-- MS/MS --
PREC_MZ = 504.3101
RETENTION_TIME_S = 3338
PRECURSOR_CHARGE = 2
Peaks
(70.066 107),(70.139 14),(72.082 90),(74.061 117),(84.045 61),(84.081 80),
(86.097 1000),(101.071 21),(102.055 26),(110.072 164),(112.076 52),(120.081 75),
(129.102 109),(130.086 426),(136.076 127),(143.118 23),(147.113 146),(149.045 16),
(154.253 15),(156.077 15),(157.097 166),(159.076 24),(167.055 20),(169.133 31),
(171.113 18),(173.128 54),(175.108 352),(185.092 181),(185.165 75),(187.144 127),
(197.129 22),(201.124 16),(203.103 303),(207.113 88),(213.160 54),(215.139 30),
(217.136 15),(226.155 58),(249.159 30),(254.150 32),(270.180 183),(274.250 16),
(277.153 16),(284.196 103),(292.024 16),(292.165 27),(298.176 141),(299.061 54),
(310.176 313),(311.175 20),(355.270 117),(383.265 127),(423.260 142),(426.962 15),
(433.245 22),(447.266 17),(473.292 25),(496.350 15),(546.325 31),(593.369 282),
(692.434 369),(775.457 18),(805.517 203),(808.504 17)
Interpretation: TTIVGIIYK
Confidence in the match: 0.99
Other candidates: nothing close
Modifications: none; Monoisotopic mass: 1006.6063 Da; Measured neutral mass: 1006.606 Da; Termini: one end was not made by the enzyme; Stretches of unproven order: G5-I6
Interpreted peaks: 72.082 -> immonium V; 74.061 -> a1; 84.081 -> immonium K-NH3; 86.097 -> immonium L/I; 129.102 -> y1-H2O; 130.086 -> y1-NH3; 136.076 -> immonium Y; 143.118 -> internal GI-CO; 147.113 -> y1; 157.097 -> internal VG; 171.113 -> internal GI; 175.108 -> a2; 185.092 -> b2-H2O; 185.165 -> internal IV-CO; 187.144 -> internal TI-CO; 197.129 -> internal TI-H2O; 203.103 -> b2; 213.160 -> internal IV; 215.139 -> internal TI; 249.159 -> internal IY-CO; 270.180 -> internal IVG; 277.153 -> internal IY; 284.196 -> internal GII; 292.165 -> y2-H2O; 298.176 -> b3-H2O; 310.176 -> y2; 383.265 -> internal IVGI; 423.260 -> y3; 593.369 -> y5; 692.434 -> y6; 805.517 -> y7

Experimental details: The sample was prepared from Drosophila melanogaster. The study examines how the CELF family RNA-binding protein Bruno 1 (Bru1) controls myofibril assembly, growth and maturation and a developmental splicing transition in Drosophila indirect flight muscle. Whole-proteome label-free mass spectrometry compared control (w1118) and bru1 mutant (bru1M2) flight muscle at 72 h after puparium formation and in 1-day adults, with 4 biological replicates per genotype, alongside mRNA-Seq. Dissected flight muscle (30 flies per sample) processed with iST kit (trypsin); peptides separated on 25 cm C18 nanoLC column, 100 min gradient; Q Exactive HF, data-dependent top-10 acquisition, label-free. The sample: material: flight muscle. Proteins were proteolysed with trypsin. The instrument in this experiment was Q Exactive HF; ions were fragmented by HCD.